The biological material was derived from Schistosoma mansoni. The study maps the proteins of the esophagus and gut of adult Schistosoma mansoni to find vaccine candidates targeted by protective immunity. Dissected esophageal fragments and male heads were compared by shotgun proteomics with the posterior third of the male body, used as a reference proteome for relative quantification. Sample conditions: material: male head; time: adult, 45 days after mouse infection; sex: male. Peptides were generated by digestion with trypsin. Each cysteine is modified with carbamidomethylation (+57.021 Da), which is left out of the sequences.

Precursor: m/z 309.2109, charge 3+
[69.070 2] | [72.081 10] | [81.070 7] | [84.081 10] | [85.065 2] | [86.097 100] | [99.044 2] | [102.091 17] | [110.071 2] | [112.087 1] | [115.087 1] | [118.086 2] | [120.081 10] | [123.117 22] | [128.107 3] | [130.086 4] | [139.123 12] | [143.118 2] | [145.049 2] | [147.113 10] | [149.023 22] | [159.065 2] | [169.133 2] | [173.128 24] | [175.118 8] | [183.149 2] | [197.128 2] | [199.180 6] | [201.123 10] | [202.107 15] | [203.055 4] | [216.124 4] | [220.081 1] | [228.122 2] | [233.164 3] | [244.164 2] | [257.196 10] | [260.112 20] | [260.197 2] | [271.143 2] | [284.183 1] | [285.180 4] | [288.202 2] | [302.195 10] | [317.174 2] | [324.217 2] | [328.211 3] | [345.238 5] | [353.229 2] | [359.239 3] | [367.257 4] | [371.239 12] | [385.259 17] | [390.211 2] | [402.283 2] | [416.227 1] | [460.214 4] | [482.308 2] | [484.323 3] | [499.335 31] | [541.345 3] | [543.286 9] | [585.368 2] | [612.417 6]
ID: LSIIPVRK
Match confidence: 98%
Modifications: none
Calculated monoisotopic mass: 924.6120 Da
Explained intensity: 47%
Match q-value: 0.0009
Protein match: Small ribosomal subunit protein uS5 (G4VH46)
Protein's organism: Schistosoma mansoni
Neutral mass: 924.611 Da
Stretches of unproven order: L1-S2, V6-R7
Ions assigned: V immonium at 72.081; K-NH3 immonium at 84.081; L/I immonium at 86.097; R-NH3 immonium at 112.087; y1-NH3+ at 130.086; y1+ at 147.113; int(PV-CO) at 169.133; a2+ at 173.128; int(PV) at 197.128; b2+ at 201.123; int(PVR) at 353.229; y3-NH3+ at 385.259; y3+ at 402.283; y4-NH3+ at 482.308; y4+ at 499.335; y5+ at 612.417